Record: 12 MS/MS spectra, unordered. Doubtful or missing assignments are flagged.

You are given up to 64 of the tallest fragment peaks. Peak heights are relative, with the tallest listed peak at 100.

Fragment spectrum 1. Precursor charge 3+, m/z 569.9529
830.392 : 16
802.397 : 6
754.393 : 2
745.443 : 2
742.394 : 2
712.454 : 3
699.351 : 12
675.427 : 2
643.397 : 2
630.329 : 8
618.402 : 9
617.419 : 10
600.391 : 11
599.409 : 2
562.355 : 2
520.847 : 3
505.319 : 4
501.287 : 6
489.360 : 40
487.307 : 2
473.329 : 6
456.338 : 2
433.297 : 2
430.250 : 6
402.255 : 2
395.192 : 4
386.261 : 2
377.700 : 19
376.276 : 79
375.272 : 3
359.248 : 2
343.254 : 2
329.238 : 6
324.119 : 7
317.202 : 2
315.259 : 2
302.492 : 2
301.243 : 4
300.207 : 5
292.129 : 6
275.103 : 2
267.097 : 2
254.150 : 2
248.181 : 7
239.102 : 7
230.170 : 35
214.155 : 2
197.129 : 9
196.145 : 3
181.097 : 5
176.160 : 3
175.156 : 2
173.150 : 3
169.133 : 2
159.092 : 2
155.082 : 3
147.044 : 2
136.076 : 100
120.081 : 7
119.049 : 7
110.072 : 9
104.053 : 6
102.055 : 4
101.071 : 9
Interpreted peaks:
ion	m/z
y1 +K[TMT6plex]	376.28
y2 +I	489.36
y3 +Q	617.42
b2 +[TMT6plex]-AE	430.25
b3 +A	501.29
b4 +E	630.33
y1-NH3	359.25
y3-H2O	599.41
y3-NH3	600.39
b5-H3PO4	699.35
b6-H3PO4	830.39
a2	402.26
int YQ	292.13
immonium Q	101.07
immonium E	102.06
immonium M	104.05
immonium Y	136.08
cleaved tag	230.17
Interpretation: [TMT6plex]-AEAES[Phospho]MYQIK[TMT6plex]
ID confidence: almost certain, 98%
Bond coverage: 6 of 9
From protein: Keratin, type II cytoskeletal 8 (KRT8, P05787)
Species: Homo sapiens

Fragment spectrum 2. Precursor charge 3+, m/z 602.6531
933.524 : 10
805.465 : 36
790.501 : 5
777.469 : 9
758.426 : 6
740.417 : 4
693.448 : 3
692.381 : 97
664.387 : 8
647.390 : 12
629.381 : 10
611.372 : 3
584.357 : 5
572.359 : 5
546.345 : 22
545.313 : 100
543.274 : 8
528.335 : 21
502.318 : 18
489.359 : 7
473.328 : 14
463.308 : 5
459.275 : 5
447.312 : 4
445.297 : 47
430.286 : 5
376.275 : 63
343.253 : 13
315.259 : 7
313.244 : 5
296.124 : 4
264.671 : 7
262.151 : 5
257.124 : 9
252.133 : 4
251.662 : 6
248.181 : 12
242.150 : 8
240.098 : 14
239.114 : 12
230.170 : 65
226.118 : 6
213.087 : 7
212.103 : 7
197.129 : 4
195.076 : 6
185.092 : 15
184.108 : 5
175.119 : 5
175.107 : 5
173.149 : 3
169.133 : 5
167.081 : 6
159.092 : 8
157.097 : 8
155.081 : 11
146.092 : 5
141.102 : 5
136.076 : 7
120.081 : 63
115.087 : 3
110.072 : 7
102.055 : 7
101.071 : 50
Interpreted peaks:
ion	m/z
y1 +K[TMT6plex]	376.28
y2 +S[Phospho]	543.27
b1 +[TMT6plex]-I	343.25
b2 +S	430.29
b3 +D	545.31
b4 +F	692.38
b5 +L	805.47
b6 +Q	933.52
y2-H3PO4	445.30
y3-H3PO4	546.35
y4-H3PO4	647.39
a1	315.26
a4	664.39
a5	777.47
int LQ	242.15
int QQ	257.12
immonium Q	101.07
immonium F	120.08
cleaved tag	230.17
Interpretation: [TMT6plex]-ISDFLQQTTS[Phospho]K[TMT6plex]
ID confidence: highly likely, 90%
Other candidates: [TMT6plex]-ISDFLQQTT[Phospho]SK[TMT6plex] [less likely, 5%]
Bond coverage: 8 of 10
From protein: TBC1 domain family member 9 (TBC1D9, Q6ZT07)
Species: Homo sapiens

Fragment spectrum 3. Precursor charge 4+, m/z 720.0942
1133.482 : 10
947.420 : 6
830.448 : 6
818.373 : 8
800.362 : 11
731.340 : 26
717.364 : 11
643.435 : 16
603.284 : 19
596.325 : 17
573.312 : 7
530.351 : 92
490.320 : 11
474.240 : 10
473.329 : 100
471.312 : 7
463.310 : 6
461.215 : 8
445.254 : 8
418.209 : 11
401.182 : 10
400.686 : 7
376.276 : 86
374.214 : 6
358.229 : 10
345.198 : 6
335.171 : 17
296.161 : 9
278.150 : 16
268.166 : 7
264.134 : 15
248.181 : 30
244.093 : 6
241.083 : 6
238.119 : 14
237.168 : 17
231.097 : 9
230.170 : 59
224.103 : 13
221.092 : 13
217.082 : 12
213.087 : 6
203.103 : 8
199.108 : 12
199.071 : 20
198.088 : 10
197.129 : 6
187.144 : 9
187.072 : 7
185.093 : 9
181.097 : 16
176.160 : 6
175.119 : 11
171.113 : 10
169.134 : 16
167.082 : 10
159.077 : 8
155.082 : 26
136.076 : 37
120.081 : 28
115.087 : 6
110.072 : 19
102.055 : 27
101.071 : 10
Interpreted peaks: none
Interpretation: unassigned

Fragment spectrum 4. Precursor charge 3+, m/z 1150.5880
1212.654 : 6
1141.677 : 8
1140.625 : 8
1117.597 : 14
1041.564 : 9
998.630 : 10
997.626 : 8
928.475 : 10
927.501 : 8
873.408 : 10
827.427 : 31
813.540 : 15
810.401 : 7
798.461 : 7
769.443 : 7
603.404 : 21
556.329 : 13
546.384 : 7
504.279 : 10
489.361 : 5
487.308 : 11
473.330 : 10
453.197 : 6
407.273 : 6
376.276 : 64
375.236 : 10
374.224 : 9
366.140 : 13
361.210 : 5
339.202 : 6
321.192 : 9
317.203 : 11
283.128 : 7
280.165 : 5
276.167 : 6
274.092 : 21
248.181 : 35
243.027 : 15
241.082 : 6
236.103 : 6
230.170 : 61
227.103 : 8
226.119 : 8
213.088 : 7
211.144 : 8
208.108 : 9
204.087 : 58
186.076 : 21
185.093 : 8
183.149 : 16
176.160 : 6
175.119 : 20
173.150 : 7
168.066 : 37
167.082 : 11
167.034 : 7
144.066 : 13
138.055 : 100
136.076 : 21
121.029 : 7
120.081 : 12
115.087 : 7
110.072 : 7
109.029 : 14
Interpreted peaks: none
Interpretation: unknown

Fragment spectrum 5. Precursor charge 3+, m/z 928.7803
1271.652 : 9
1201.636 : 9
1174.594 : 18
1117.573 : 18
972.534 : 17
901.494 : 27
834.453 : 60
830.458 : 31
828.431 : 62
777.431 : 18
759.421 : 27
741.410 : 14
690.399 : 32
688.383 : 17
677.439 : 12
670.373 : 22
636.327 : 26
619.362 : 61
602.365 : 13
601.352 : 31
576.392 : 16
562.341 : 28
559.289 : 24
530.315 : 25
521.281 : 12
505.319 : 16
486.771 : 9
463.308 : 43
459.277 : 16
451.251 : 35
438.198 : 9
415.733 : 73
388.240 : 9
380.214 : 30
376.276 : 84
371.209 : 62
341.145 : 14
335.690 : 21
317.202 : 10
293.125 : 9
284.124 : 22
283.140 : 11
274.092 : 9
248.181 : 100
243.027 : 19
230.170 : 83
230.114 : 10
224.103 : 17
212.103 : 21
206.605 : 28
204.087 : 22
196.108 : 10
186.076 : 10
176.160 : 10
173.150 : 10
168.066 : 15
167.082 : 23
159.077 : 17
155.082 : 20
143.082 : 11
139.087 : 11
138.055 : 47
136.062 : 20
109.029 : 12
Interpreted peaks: none
Interpretation: unidentified

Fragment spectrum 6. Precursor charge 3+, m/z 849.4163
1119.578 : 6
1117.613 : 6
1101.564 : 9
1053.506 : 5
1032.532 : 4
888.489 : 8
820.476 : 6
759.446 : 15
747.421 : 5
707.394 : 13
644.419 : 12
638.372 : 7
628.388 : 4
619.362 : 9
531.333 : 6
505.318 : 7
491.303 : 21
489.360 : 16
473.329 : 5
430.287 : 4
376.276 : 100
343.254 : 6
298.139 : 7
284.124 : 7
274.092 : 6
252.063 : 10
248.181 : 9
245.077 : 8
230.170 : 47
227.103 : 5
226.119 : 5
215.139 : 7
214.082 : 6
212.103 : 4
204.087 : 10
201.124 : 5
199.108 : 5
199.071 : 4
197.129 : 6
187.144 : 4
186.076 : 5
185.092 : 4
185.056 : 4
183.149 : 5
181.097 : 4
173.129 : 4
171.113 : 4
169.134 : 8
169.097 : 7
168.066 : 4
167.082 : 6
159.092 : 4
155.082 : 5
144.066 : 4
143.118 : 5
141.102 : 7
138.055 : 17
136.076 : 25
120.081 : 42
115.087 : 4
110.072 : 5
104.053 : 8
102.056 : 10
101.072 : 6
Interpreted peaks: none
Interpretation: none found

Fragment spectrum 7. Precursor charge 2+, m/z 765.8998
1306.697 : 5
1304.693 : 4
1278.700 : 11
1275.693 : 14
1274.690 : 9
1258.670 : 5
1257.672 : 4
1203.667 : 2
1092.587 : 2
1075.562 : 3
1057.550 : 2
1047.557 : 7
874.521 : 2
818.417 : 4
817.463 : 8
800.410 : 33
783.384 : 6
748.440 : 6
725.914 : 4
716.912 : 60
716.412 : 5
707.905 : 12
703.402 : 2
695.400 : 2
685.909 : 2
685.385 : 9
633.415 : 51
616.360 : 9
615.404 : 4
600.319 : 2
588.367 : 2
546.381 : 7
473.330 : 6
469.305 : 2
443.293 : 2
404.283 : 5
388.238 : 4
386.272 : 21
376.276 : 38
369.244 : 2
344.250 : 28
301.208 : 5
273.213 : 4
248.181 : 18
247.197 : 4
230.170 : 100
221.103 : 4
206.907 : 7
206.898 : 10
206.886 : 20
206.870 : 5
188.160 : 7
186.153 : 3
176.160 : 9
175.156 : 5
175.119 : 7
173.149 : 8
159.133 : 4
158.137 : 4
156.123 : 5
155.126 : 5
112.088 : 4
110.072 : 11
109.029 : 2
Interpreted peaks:
ion	m/z
y1 +K[TMT6plex]	376.28
y3 +GL	546.38
y4 +S	633.42
y5 +D	748.44
b1 +[TMT6plex]-R	386.27
b3 +TE	616.36
y4-H2O	615.40
y6-H3PO4	817.46
y8-H3PO4	1047.56
b2-H2O	469.31
b4-H3PO4	685.39
b5-H3PO4	800.41
b8-H3PO4	1057.55
a3	588.37
precursor-H3PO4^2	716.91
immonium R-NH3	112.09
cleaved tag	230.17
Interpretation: [TMT6plex]-RTES[Phospho]DSGLK[TMT6plex]
ID confidence: highly likely, 95%
Bond coverage: 6 of 8
From protein: A-kinase anchor protein 13 (AKAP13, Q12802)
Species: Homo sapiens

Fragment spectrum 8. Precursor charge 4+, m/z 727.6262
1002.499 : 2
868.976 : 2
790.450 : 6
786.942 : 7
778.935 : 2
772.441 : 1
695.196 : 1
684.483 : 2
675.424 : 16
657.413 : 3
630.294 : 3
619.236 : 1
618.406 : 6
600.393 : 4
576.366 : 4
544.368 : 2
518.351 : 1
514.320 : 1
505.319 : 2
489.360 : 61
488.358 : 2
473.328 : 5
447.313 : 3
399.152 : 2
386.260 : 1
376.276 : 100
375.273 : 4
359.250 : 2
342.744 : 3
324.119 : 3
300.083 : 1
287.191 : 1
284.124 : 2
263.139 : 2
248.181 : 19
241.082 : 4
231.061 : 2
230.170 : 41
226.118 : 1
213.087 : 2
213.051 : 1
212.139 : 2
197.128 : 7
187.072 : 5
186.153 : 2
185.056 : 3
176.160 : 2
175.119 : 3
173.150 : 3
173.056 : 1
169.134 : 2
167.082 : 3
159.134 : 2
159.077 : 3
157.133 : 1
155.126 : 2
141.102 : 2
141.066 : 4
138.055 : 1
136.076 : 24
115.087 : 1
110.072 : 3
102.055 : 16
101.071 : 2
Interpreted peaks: none
Interpretation: no peptide assigned

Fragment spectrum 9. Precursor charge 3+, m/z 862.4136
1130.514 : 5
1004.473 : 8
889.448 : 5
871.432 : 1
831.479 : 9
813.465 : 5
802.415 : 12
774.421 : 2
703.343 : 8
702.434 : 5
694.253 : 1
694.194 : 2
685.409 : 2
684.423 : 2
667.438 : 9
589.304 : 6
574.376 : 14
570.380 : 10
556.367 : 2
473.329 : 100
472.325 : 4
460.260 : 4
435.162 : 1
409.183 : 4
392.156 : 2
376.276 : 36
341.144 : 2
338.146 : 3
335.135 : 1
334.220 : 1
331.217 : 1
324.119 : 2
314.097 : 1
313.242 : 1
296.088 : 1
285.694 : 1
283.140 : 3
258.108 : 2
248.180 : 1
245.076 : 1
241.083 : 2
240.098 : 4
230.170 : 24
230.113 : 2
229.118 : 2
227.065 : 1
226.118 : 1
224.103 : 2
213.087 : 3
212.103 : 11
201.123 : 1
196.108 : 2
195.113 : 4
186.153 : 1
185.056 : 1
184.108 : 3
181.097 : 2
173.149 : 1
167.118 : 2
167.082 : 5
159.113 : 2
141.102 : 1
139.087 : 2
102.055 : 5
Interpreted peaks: none
Interpretation: no confident match

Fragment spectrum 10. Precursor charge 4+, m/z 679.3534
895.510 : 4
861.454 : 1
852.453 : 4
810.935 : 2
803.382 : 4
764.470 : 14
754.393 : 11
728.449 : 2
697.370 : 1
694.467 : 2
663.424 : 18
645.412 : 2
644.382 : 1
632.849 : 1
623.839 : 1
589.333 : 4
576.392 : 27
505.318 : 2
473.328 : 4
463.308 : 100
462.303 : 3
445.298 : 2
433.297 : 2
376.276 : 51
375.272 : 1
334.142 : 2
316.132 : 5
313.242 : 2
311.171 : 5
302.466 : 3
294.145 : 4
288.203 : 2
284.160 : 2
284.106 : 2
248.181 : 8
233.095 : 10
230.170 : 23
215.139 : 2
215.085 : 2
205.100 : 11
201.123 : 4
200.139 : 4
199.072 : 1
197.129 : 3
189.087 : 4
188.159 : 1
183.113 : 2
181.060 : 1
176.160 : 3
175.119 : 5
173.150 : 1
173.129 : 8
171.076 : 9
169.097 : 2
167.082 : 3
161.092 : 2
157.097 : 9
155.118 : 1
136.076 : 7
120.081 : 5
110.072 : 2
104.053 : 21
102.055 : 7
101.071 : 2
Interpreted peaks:
ion	m/z
y1 +K[TMT6plex]	376.28
y2 +S	463.31
y3 +L	576.39
y4 +S	663.42
y5 +T	764.47
y6 +M	895.51
b10^2	803.38
y2-H2O	445.30
y4-H2O	645.41
b7-H3PO4^2	589.33
b8-H3PO4^2	632.85
b9-H3PO4^2	697.37
b10-H3PO4^2	754.39
b11-H3PO4^2	810.94
b12-H3PO4^2	861.45
int TS-CO	161.09
int TS-H2O	171.08
int SL-CO	173.13
int SL-H2O	183.11
int TS	189.09
int IT-H2O	197.13
int SL	201.12
int FG	205.10
int TM-H2O	215.09
int IT	215.14
int TM	233.10
int TMT-H2O	316.13
int TMT	334.14
immonium E	102.06
immonium M	104.05
immonium F	120.08
cleaved tag	230.17
Interpretation: [TMT6plex]-K[TMT6plex]ETSFGS[Phospho]SENITMTSLSK[TMT6plex]
ID confidence: about even, 50%
Other candidates: [TMT6plex]-K[TMT6plex]ETS[Phospho]FGSSENITMTSLSK[TMT6plex] [less likely, 30%]; [TMT6plex]-K[TMT6plex]ETSFGSS[Phospho]ENITMTSLSK[TMT6plex] [less likely, 10%]; [TMT6plex]-K[TMT6plex]ET[Phospho]SFGSSENITMTSLSK[TMT6plex] [less likely, 10%]
From protein: Synergin gamma (SYNRG, Q9UMZ2)
Species: Homo sapiens

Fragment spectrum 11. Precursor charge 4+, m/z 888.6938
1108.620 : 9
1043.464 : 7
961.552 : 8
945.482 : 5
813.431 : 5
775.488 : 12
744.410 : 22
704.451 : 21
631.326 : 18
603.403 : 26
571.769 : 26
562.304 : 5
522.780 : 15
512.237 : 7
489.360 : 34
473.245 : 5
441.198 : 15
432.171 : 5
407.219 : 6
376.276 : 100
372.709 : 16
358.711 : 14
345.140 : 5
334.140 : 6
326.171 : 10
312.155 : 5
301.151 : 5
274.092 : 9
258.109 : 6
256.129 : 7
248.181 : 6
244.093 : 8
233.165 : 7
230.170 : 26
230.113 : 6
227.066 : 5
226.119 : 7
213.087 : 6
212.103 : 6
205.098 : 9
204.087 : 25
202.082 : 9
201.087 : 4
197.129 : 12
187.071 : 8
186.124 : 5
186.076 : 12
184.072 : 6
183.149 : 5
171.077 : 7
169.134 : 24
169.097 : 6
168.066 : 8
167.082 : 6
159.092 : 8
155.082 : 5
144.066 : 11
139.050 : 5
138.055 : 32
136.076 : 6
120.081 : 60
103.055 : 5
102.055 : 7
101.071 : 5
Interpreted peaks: none
Interpretation: none found

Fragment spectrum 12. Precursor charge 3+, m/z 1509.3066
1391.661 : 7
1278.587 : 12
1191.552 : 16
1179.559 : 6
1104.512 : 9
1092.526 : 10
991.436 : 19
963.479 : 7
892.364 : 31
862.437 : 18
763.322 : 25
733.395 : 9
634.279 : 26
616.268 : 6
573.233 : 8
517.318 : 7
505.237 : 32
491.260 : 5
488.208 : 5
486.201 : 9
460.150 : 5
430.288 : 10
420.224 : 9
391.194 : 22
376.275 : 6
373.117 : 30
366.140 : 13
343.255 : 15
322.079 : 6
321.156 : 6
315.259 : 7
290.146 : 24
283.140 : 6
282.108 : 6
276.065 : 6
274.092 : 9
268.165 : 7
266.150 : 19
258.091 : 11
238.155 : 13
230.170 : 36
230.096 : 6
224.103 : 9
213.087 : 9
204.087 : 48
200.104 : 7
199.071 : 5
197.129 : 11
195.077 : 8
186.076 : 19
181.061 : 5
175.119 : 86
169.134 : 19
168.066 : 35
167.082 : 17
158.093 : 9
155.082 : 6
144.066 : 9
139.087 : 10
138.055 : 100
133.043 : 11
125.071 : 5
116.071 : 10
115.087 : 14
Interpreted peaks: none
Interpretation: unassigned

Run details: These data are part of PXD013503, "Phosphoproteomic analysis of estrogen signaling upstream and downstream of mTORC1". Sample origin: Homo sapiens. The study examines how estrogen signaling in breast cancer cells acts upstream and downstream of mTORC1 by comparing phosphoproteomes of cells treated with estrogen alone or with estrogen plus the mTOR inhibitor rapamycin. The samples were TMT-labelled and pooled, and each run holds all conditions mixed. The instrument was Q Exactive.